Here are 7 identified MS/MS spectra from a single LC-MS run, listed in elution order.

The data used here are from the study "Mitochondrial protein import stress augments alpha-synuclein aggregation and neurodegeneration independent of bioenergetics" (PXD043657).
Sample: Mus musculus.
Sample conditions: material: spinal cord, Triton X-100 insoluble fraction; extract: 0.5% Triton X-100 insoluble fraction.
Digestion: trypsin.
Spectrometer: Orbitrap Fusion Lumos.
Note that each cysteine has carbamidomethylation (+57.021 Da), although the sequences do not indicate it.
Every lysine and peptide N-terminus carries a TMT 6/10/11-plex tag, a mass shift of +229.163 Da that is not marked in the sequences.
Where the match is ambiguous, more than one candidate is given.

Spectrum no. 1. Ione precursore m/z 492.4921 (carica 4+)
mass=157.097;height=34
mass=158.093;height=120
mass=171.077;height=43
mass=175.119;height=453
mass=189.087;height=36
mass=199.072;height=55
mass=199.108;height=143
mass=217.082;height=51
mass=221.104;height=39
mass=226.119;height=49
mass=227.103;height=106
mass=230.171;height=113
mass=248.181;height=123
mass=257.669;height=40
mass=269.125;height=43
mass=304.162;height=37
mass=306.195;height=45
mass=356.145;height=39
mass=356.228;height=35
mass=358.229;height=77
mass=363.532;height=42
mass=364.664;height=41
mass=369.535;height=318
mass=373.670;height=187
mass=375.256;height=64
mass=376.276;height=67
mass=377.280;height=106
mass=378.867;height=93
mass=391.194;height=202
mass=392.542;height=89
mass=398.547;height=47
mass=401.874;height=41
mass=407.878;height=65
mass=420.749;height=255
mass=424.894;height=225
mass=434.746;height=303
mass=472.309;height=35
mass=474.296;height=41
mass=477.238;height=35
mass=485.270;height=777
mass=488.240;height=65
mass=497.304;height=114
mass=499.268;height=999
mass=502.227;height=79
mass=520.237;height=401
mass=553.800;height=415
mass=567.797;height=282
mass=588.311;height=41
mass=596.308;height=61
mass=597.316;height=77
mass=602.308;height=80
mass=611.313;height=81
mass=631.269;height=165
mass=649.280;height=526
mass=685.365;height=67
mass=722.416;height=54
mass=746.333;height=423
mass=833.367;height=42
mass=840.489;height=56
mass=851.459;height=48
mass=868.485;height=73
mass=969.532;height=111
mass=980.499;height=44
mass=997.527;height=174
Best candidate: QRPQEEHSPEESER, near certain, 99%
Molecular formula: C77[13C]4H128N25[15N]O31
Monoisotopic mass: 1965.9343 Da
Protein: Large ribosomal subunit protein mL40 (Mrpl40, Q9Z2Q5)
Annotated peaks: y1 +R (175.119), y2 +E (304.162), y3 +S (391.194), y4 +E (520.237), y5 +E (649.280), y6 +P (746.333), y6 2+ (373.670), y7 +S (833.367), b1 +Q (358.229), b2 2+ +R (257.669), b3 2+ +P (306.195), b5 +QE (868.485), b5 2+ (434.746), b6 +E (997.527), b6 2+ (499.268), b7 2+ +H (567.797), b7 3+ (378.867), b8 2+ +S (611.313), b8 3+ (407.878), y1-NH3 (158.093), y4-H2O (502.227), y5-H2O (631.269), y6-H2O 2+ (364.664), b2-NH3 (497.304), b4-NH3 (722.416), b5-NH3 (851.459), b6-NH3 (980.499), b8-H2O 2+ (602.308), a5 (840.489), a6 (969.532), precursor-NH3 4+ (488.240), internal-ES-CO (189.087), internal-ES-H2O (199.072), internal-PE-CO (199.108), internal-ES (217.082), internal-PQ (226.119), internal-PE (227.103), internal-PEE (356.145), cleaved tag (230.171)

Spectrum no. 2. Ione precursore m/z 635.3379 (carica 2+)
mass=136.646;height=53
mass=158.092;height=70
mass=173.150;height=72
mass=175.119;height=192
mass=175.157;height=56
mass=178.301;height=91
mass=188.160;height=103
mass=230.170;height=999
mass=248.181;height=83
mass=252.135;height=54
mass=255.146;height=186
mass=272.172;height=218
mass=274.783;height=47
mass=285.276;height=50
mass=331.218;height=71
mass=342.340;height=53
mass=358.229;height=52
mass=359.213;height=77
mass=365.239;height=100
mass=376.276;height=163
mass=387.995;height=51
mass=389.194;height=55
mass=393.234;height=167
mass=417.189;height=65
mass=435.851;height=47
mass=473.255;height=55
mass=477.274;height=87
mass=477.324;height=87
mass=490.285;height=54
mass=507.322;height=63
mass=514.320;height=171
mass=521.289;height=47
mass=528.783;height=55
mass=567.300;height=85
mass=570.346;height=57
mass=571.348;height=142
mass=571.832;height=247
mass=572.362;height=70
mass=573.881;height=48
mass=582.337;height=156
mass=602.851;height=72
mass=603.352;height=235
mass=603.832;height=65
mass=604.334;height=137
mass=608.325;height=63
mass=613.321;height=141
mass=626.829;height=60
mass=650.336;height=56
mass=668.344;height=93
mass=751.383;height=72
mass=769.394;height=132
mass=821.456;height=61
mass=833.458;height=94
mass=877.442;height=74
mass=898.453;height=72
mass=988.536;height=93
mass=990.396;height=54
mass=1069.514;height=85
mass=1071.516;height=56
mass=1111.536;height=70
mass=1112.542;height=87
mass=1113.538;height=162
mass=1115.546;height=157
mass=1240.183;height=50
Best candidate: YSSTTQTPR, near certain, 99%
Molecular formula: C51[13C]4H89N14[15N]O19
Monoisotopic mass: 1268.6564 Da
Protein: AW555464 protein (Cep170b, B9EIX2)
Annotated peaks: y1 +R (175.119), y2 +P (272.172), y8 (877.442), b1 +Y (393.234), b3 +SS (567.300), b4 +T (668.344), b5 +T (769.394), y1-NH3 (158.092), y2-NH3 (255.146), b4-H2O (650.336), b5-H2O (751.383), a1 (365.239), precursor-NH3 2+ (626.829), cleaved tag (230.170)

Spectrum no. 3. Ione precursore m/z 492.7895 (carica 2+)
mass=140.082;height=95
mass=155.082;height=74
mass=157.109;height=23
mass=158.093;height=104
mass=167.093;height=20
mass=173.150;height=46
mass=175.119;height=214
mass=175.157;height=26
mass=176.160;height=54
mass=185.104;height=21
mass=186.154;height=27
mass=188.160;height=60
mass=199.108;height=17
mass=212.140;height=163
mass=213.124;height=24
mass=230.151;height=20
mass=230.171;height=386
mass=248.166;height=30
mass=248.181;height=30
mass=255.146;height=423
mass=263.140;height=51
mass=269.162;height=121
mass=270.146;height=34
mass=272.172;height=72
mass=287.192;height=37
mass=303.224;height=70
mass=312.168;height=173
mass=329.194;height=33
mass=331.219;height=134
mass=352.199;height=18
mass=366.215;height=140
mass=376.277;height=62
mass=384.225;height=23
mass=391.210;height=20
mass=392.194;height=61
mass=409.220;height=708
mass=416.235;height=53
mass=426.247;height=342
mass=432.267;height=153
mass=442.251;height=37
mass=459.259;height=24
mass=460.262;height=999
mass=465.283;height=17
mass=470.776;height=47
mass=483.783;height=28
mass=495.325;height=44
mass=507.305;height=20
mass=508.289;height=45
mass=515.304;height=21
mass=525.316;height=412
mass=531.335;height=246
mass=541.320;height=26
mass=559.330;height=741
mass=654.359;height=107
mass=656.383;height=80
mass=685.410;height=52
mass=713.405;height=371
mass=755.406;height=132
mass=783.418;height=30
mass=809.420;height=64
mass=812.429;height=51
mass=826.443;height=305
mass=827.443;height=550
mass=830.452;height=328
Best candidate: TEVPGPR, near certain, 99%
Molecular formula: C40[13C]4H74N11[15N]O13
Monoisotopic mass: 983.5603 Da
Protein: 4-aminobutyrate aminotransferase, mitochondrial (Abat, P61922)
Annotated peaks: y1 +R (175.119), y2 +P (272.172), y3 +G (329.194), y4 +P (426.247), y5 +V (525.316), y6 +E (654.359), b1 +T (331.219), b2 +E (460.262), b3 +V (559.330), b4 +P (656.383), b5 +G (713.405), y1-H2O (157.109), y1-NH3 (158.093), y2-NH3 (255.146), y3-NH3 (312.168), y4-NH3 (409.220), y5-NH3 (508.289), b2-H2O (442.251), b3-H2O (541.320), a1 (303.224), a2 (432.267), a3 (531.335), a5 (685.410), precursor-H2O 2+ (483.783), internal-PG (155.082), cleaved tag (230.171)

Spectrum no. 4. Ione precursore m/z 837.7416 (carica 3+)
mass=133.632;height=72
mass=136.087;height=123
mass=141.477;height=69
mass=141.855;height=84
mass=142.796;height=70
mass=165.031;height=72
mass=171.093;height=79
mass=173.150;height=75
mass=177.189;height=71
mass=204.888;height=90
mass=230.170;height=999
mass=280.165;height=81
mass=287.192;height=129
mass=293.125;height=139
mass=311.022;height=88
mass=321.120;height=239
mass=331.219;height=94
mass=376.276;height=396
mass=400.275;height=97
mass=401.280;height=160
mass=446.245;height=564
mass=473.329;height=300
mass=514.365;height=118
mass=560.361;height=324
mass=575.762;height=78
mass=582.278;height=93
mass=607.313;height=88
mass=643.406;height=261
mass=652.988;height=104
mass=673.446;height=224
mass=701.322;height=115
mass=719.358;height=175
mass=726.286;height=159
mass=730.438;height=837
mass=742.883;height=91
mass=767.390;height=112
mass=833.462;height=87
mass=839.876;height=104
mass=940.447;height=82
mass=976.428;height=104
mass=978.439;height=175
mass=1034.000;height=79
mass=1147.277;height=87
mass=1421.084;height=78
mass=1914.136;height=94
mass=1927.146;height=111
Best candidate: TDWSSGDASRPSSDSADSPK, very likely, 90%
Molecular formula: C98[13C]8H165N27[15N]2O41
Monoisotopic mass: 2510.1927 Da
Protein: Rho guanine nucleotide exchange factor 12 (Arhgef12, Q8R4H2)
Annotated peaks: y1 +K (376.276), y2 +P (473.329), y3 +S (560.361), y6 +SAD (833.462), y13 2+ (767.390), y17 2+ (940.447), b1 +T (331.219), b2 +D (446.245), b4 +WS (719.358), b7 +SGD (978.439), b14 2+ (839.876), b17 2+ +SAD (976.428), cleaved tag (230.170)

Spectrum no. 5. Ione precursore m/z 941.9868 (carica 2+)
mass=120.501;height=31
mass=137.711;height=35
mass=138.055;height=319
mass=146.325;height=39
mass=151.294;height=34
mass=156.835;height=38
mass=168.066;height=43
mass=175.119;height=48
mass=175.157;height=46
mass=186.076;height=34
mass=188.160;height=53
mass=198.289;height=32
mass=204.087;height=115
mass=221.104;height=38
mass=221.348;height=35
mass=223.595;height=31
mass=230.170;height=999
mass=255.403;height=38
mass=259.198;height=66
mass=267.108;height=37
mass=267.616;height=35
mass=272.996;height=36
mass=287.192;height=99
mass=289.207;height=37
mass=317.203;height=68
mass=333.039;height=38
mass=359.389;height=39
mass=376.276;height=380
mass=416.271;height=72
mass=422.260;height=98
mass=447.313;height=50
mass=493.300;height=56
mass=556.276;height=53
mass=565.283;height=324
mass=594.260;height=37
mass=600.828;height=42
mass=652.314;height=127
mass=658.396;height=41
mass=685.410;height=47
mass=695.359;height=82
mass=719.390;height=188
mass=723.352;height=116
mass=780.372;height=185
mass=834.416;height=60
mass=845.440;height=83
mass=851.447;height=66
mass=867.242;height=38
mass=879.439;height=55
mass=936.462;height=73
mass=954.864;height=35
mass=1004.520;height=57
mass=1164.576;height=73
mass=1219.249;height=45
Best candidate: GYDSAGVGLDGGNDK, near certain, 99%
Molecular formula: C74[13C]8H129N19[15N]2O29
Monoisotopic mass: 1881.9474 Da
Protein: Glutamine--fructose-6-phosphate aminotransferase [isomerizing] 1 (Gfpt1, P47856)
Annotated peaks: y1 +K (376.276), y5 (719.390), y6 +D (834.416), y8 +GL (1004.520), b1 +G (287.192), b3 +YD (565.283), b4 +S (652.314), b5 +A (723.352), b6 +G (780.372), b7 +V (879.439), b8 +G (936.462), b10 +LD (1164.576), a1 (259.198), a2 (422.260), a5 (695.359), a7 (851.447), cleaved tag (230.170)

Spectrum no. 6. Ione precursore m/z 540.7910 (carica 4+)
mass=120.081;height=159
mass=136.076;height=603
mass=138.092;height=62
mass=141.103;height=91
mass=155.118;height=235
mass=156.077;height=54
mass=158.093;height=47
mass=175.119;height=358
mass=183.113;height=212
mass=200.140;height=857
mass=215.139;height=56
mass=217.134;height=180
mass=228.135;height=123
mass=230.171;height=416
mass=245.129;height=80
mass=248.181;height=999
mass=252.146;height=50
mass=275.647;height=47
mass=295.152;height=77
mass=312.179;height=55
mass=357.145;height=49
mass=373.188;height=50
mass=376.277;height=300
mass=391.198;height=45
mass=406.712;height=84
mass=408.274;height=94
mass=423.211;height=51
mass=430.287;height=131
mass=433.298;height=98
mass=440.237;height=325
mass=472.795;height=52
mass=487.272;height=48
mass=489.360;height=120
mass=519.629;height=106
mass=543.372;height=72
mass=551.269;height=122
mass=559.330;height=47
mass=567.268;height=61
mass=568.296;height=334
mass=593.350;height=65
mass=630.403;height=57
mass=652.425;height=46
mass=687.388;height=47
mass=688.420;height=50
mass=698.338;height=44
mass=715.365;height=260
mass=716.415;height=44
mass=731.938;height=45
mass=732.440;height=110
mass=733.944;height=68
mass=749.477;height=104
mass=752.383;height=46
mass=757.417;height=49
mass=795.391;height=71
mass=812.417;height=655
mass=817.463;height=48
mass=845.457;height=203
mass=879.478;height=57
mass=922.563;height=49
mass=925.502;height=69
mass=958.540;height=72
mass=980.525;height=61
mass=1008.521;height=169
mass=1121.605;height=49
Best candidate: NLYGTQSLELPFQGAHR, very likely, 90%
Molecular formula: C94[13C]4H151N26[15N]O28
Monoisotopic mass: 2159.1326 Da
Protein: Myelin-associated glycoprotein (Mag, P20917)
Annotated peaks: y1 +R (175.119), y2 +H (312.179), y4 +GA (440.237), y5 +Q (568.296), y6 +F (715.365), y7 +P (812.417), y7 2+ (406.712), y8 +L (925.502), y1-NH3 (158.093), y2-NH3 (295.152), y4-NH3 (423.211), y5-NH3 (551.269), y6-NH3 (698.338), y7-NH3 (795.391), internal-PFQ (373.188), Imm-F (120.081), Imm-Y (136.076), cleaved tag (230.171)
Looks chimeric with: VTLSNQPYIK (3+), giving y1 (376.277), b2 (430.287), y2 (489.360), b3 (543.372), b4 (630.403), y3 (652.425), y4 (749.477)

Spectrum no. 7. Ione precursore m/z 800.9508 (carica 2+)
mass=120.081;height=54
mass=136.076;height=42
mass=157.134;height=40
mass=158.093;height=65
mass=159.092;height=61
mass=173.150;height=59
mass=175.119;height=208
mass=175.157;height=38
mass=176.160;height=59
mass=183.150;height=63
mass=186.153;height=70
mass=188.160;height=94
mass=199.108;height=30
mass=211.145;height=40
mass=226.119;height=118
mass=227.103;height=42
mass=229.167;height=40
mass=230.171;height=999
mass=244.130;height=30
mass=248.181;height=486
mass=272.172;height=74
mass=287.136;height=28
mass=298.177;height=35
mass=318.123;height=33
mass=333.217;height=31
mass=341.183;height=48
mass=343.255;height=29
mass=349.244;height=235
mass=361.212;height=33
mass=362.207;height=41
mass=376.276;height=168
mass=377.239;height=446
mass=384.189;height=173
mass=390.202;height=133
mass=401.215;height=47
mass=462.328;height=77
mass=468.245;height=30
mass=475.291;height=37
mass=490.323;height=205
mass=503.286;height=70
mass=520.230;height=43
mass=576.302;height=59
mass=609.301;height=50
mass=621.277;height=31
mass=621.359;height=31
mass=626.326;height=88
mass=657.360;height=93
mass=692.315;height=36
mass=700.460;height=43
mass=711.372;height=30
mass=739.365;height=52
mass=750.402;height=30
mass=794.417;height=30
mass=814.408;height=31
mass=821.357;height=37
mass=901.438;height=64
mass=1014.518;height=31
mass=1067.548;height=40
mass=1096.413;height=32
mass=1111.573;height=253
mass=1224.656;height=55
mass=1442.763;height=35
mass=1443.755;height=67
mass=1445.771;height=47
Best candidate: FLPISSTPQPER, near certain, 99%
Molecular formula: C70[13C]4H118N17[15N]O21
Monoisotopic mass: 1599.8823 Da
Protein: Protein spire homolog 1 (Spire1, Q52KF3)
Annotated peaks: y1 +R (175.119), y3 +PE (401.215), y5 +PQ (626.326), y7 +ST (814.408), y8 +S (901.438), y9 +I (1014.518), y10 +P (1111.573), y11 +L (1224.656), b1 +F (377.239), b2 +L (490.323), b4 +PI (700.460), y1-NH3 (158.093), y2-NH3 (287.136), y3-NH3 (384.189), y5-NH3 (609.301), a1 (349.244), a2 (462.328), internal-PIS (298.177), Imm-F (120.081), cleaved tag (230.171)